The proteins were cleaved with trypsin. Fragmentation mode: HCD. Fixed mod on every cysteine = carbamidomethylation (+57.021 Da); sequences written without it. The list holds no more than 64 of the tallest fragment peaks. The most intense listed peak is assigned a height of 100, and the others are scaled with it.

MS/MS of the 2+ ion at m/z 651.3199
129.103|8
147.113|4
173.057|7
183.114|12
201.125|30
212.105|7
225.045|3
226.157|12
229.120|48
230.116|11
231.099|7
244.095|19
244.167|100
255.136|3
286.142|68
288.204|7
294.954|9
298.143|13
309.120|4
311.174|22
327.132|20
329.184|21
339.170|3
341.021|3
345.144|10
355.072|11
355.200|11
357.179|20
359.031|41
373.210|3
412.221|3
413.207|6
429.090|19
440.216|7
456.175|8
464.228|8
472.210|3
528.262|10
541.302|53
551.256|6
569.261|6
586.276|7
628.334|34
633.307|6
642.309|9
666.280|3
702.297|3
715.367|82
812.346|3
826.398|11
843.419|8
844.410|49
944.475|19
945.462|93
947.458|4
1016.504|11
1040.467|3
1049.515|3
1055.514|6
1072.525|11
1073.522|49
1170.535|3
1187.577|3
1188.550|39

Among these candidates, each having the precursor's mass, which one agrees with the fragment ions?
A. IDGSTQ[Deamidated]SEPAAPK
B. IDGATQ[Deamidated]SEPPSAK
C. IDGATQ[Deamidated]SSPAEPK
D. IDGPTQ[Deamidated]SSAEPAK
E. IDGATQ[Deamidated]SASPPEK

C
Count the b and y ions that match: 7 for A, 11 for B, 14 for C, 6 for D and 12 for E.

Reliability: 0.99
Labelled peaks:
m/z 129.103: y1-H2O
m/z 147.113: y1
m/z 173.057: int(DG)
m/z 201.125: a2
m/z 212.105: int(GAT-H2O)
m/z 226.157: y2-H2O
m/z 229.120: b2
m/z 230.116: int(GAT)
m/z 231.099: int(TQ[Deamidated])
m/z 244.095: int(DGA)
m/z 244.167: y2
m/z 286.142: b3
m/z 298.143: int(PAE)
m/z 329.184: a4
m/z 339.170: b4-H2O
m/z 345.144: int(DGAT)
m/z 355.200: y3-H2O
m/z 357.179: b4
m/z 373.210: y3
m/z 440.216: b5-H2O
m/z 464.228: y9-H2O++
m/z 528.262: y11-H2O++
m/z 541.302: y5
m/z 569.261: b6-H2O
m/z 628.334: y6
m/z 642.309: p-H2O++
m/z 715.367: y7
m/z 826.398: y8-H2O
m/z 844.410: y8
m/z 945.462: y9
m/z 1016.504: y10
m/z 1040.467: b11-H2O
m/z 1055.514: y11-H2O
m/z 1073.522: y11
m/z 1170.535: y12-H2O
m/z 1188.550: y12